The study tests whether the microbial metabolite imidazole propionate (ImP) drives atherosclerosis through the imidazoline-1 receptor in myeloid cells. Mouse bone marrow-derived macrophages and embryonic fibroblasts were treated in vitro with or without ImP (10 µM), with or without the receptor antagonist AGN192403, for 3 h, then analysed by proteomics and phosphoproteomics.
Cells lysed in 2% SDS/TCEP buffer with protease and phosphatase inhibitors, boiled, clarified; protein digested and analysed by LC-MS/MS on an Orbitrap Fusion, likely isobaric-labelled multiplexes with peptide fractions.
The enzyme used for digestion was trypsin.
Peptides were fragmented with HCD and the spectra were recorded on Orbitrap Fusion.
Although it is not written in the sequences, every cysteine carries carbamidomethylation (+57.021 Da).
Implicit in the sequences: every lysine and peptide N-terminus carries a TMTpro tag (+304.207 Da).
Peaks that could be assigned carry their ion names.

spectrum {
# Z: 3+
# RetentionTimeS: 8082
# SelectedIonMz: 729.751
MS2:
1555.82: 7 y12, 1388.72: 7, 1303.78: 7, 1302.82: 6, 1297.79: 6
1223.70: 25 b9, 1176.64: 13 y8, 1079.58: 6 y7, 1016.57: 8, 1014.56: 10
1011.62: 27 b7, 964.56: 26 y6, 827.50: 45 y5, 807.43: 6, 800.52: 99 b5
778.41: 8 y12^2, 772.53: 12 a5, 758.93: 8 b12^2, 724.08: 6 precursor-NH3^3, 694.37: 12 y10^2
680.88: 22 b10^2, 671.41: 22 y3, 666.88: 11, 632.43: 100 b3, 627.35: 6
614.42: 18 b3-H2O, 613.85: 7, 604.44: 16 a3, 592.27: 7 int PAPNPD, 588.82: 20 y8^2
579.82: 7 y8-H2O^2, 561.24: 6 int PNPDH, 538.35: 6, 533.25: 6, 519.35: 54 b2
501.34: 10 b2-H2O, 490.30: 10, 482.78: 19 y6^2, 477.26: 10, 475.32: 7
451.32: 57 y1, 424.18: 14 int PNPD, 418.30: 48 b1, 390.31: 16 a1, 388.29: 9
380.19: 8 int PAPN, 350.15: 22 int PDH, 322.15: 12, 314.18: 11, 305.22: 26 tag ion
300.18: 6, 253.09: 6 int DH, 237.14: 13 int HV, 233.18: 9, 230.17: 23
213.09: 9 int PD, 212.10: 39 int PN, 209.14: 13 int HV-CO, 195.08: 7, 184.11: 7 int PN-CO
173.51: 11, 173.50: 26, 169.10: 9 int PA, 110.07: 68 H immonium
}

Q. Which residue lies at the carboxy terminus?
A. Lysine, written K.

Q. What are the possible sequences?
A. ITLPAPNPDHVGGYK (prob. 99%)